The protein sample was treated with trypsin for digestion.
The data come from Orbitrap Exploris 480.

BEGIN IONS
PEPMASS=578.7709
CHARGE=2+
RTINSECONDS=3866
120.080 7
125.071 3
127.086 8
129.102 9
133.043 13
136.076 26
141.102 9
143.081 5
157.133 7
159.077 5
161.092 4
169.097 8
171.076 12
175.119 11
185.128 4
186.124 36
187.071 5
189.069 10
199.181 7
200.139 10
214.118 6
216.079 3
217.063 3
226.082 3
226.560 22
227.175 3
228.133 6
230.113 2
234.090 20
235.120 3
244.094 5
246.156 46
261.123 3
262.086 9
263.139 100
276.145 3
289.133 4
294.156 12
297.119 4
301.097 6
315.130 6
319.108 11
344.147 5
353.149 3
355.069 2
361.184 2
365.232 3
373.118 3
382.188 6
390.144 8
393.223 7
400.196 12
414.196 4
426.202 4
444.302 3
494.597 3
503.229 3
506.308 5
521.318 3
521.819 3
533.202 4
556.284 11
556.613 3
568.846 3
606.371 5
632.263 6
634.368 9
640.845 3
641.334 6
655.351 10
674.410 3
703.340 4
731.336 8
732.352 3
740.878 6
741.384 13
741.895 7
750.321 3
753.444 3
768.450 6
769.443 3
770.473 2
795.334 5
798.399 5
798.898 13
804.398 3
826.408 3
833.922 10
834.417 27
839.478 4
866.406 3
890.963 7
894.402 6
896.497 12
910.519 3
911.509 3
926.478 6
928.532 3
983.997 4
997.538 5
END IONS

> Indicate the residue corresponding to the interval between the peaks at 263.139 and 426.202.
Measured gap 163.063 versus residue mass 163.063: a match to tyrosine (Y).

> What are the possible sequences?
C[Carbamidomethyl]KDEVVYPF
Posterior probability: 0.95

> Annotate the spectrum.
120.08  Imm-F
133.04  a1
136.08  Imm-Y
263.14  y2
289.13  b2
344.15  internal-DEV
426.20  y3
533.20  b4
703.34  a6
731.34  b6
866.41  a7
894.40  b7

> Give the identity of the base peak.
The peak at m/z 263.139 belongs to y2, i.e. the last 2 residues (PF), charge 1+.

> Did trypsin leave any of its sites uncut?
No cut occurred after K2, so the count is 1.

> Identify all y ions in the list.
y2 and y3.